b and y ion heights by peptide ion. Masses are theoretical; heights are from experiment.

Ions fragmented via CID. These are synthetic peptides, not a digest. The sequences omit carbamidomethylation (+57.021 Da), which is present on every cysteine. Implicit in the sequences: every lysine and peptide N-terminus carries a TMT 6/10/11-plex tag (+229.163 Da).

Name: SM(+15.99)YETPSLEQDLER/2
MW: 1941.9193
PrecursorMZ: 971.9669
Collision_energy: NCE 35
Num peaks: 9
417.246 60 y3
756.344 40 b4
1086.543 100 y9
1187.590 60 y10
1283.603 20 b9
1316.633 20 y11
1479.696 20 y12
1526.688 40 b11
1768.815 20 b13

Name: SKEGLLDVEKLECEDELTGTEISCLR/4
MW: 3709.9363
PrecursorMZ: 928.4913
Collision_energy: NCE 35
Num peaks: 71
288.203 1 y2
402.255 10 b3^2
430.766 7 b4^2
448.234 4 y3
487.308 8 b5^2
518.758 1 y9^2
535.266 17 y4
543.850 8 b6^2
596.368 12 b10^3
601.363 36 b7^2
634.062 7 b11^3
648.350 22 y5
650.897 10 b8^2
674.460 2 b2
677.076 29 b12^3
715.419 11 b9^2
730.420 10 b13^3
761.856 1 y13^2
773.434 16 b14^3
777.392 15 y6
803.503 2 b3
804.393 2 y18^3
811.776 81 b15^3
837.415 2 y19^3
841.872 2 y14^2
854.791 100 b16^3
860.524 5 b4
875.758 5 y20^3
878.440 19 y7
892.485 78 b17^3
894.048 18 b10^2
906.393 13 y15^2
913.452 14 y21^3
935.461 26 y8
945.175 11 b19^3
950.590 11 b11^2
962.935 2 y16^2
970.154 3 y23^3
973.608 10 b5
978.858 8 b20^3
1015.111 24 b12^2
1021.872 8 b21^3
1036.509 40 y9
1059.567 16 b22^3
1086.692 4 b6
1088.577 12 b23^3
1095.126 2 b13^2
1132.254 5 y25^3
1141.564 11 y17^2
1149.593 16 y10
1159.648 6 b14^2
1179.615 19 b25^3
1201.719 4 b7
1206.085 3 y18^2
1217.161 16 b15^2
1255.619 24 y19^2
1278.636 16 y11
1281.682 23 b16^2
1300.788 2 b8
1313.133 9 y20^2
1338.224 8 b17^2
1369.675 5 y21^2
1388.748 4 b18^2
1393.663 5 y12
1417.259 2 b19^2
1429.830 2 b9
1454.728 6 y23^2
1522.705 2 y13
1532.304 2 b21^2
1682.736 4 y14
1811.779 2 y15

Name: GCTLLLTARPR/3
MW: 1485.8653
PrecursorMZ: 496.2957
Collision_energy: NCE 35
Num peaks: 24
175.119 11 y1
214.640 3 y3^2
250.159 4 y4^2
272.172 19 y2
287.192 3 b1
300.682 15 y5^2
357.224 22 y6^2
413.767 18 y7^2
428.273 6 y3
447.222 10 b2
470.309 4 y8^2
499.310 2 y4
520.832 4 y9^2
548.270 51 b3
600.358 100 y5
608.358 47 b9^2
656.884 32 b10^2
661.354 92 b4
713.442 27 y6
774.438 62 b5
826.526 7 y7
887.522 10 b6
988.570 1 b7
1059.607 1 b8

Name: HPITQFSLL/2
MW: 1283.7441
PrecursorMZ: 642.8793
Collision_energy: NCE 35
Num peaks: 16
245.186 6 y2
339.710 3 b4^2
367.229 21 b1
403.740 29 b5^2
464.282 9 b2
477.274 74 b6^2
479.286 9 y4
520.790 65 b7^2
577.366 100 b3
607.345 3 y5
678.414 15 b4
708.393 9 y6
806.472 21 b5
918.529 12 y8
953.541 15 b6
1040.573 12 b7

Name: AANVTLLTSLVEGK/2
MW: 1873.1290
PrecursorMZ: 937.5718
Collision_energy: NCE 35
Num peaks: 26
301.207 13 b1
372.244 18 b2
376.276 12 y1
433.297 64 y2
486.287 64 b3
562.340 47 y3
585.356 57 b4
661.408 50 y4
686.403 65 b5
774.492 31 y5
799.488 83 b6
861.524 69 y6
912.572 88 b7
962.572 100 y7
1013.619 47 b8
1075.656 92 y8
1100.651 12 b9
1188.740 52 y9
1213.735 11 b10
1289.788 94 y10
1312.804 34 b11
1388.856 18 y11
1441.846 37 b12
1498.868 7 b13
1502.899 24 y12
1573.936 20 y13

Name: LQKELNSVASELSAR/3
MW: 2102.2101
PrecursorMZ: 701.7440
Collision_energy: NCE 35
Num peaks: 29
333.188 4 y3
343.254 17 b1
414.789 15 b3^2
446.272 48 y4
471.313 9 b2
479.310 100 b4^2
535.852 65 b5^2
575.315 7 y5
592.874 54 b6^2
636.390 56 b7^2
662.347 30 y6
685.924 57 b8^2
721.443 39 b9^2
733.384 57 y7
764.959 20 b10^2
816.960 11 y13^2
828.571 6 b3
829.480 69 b11^2
832.452 20 y8
880.989 22 y14^2
886.022 19 b12^2
919.484 30 y9
929.538 15 b13^2
957.613 6 b4
965.057 39 b14^2
1033.527 33 y10
1070.697 4 b5
1146.611 20 y11
1275.654 6 y12

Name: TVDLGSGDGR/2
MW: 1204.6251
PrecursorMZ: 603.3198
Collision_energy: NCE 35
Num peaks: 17
175.119 2 y1
232.140 63 y2
331.218 7 b1
404.189 1 y4
430.286 7 b2
491.221 2 y5
545.313 100 b3
548.242 6 y6
658.397 9 b4
661.326 86 y7
715.419 6 b5
776.353 7 y8
802.451 6 b6
859.472 4 b7
875.422 7 y9
974.499 91 b8
1031.521 6 b9

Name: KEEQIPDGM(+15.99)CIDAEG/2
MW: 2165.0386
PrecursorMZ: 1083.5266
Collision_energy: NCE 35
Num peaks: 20
587.428 9 b1
649.871 49 b7^2
664.261 6 y6
678.382 3 b8^2
716.471 11 b2
751.900 6 b9^2
811.296 6 y7
831.915 14 b10^2
845.513 23 b3
868.318 9 y8
888.457 20 b11^2
945.971 91 b12^2
973.572 89 b4
981.489 23 b13^2
1046.011 40 b14^2
1086.656 46 b5
1193.481 6 y11
1298.736 100 b7
1355.757 3 b8
1502.792 3 b9

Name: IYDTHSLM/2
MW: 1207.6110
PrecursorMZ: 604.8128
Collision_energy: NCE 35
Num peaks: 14
263.142 1 y2
343.254 1 b1
350.174 1 y3
430.229 32 b5^2
473.745 100 b6^2
487.233 2 y4
506.318 2 b2
530.287 32 b7^2
588.281 24 y5
621.345 62 b3
722.392 13 b4
859.451 13 b5
866.371 1 y7
946.483 3 b6

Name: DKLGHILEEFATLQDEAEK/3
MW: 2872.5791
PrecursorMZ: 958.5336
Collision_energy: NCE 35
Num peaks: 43
345.197 7 b1
376.276 20 y1
408.273 1 b3^2
436.784 1 b4^2
505.318 22 y2
561.855 12 b6^2
576.355 14 y3
581.811 4 y8^2
618.397 19 b7^2
682.919 28 b8^2
702.455 3 b2
705.398 23 y4
747.440 59 b9^2
815.539 4 b3
820.425 78 y5
856.493 100 b11^2
872.561 8 b4
876.449 7 y13^2
907.017 27 b12^2
932.991 16 y14^2
948.484 22 y6
963.559 4 b13^2
1009.620 3 b5
1027.588 42 b14^2
1030.031 1 y16^2
1061.568 24 y7
1085.101 38 b15^2
1086.573 12 y17^2
1122.703 4 b6
1149.623 23 b16^2
1162.615 27 y8
1185.141 23 b17^2
1233.652 19 y9
1235.788 7 b7
1249.663 26 b18^2
1265.202 9 y18^2
1364.830 4 b8
1380.721 9 y10
1493.873 4 b9
1509.763 4 y11
1638.806 1 y12
1640.941 3 b10
1751.890 3 y13

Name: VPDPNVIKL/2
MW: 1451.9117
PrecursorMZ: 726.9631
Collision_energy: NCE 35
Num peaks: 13
329.239 27 b1
456.808 3 y6^2
489.360 8 y2
541.318 70 b3
562.847 2 y8^2
602.444 6 y3
661.416 11 b8^2
701.512 2 y4
851.482 2 b6
912.608 100 y6
964.567 3 b7
1027.635 1 y7
1124.688 65 y8

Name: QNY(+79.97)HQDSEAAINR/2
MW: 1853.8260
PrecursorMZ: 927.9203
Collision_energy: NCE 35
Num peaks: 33
289.162 4 y2
358.229 5 b1
402.246 11 y3
472.272 6 b2
473.283 18 y4
502.244 2 y9^2
544.320 23 y5
570.773 3 y10^2
591.743 7 b7^2
656.264 9 b8^2
673.363 14 y6
691.782 5 b9^2
692.288 12 y11^2
715.301 13 b3
727.301 16 b10^2
749.310 7 y12^2
760.395 100 y7
783.843 6 b11^2
840.864 24 b12^2
852.360 31 b4
875.422 64 y8
980.419 7 b5
1003.480 9 y9
1095.446 90 b6
1140.539 6 y10
1182.478 3 b7
1311.520 9 b8
1382.557 8 b9
1383.569 16 y11
1453.595 5 b10
1497.612 17 y12
1566.679 8 b11
1680.722 6 b12

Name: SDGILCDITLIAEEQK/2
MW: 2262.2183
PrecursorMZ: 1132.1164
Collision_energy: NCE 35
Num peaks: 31
376.276 10 y1
432.229 35 b2
489.251 14 b3
504.334 16 y2
602.335 28 b4
633.377 18 y3
715.419 22 b5
762.419 17 y4
831.453 2 y12^2
833.457 63 y5
875.449 11 b6
916.505 2 y14^2
946.541 41 y6
990.476 100 b7
1059.625 32 y7
1103.560 38 b8
1160.672 37 y8
1204.608 21 b9
1273.756 61 y9
1317.692 24 b10
1388.783 18 y10
1430.776 35 b11
1501.813 10 b12
1548.814 25 y11
1630.856 9 b13
1661.898 21 y12
1759.899 8 b14
1774.982 1 y13
1832.004 28 y14
1887.957 6 b15
1947.031 3 y15

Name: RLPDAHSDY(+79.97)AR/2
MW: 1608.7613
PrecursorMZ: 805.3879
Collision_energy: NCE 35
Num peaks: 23
386.271 6 b1
391.740 3 b5^2
460.269 1 b6^2
489.186 17 y3
499.355 5 b2
503.785 9 b7^2
561.299 9 b8^2
604.213 3 y4
612.756 3 y10^2
682.814 2 b9^2
691.245 6 y5
711.435 44 b4
718.332 100 b10^2
782.472 9 b5
828.304 4 y6
899.341 32 y7
919.531 3 b6
1006.563 4 b7
1014.368 4 y8
1111.420 8 y9
1121.590 18 b8
1224.505 4 y10
1435.657 17 b10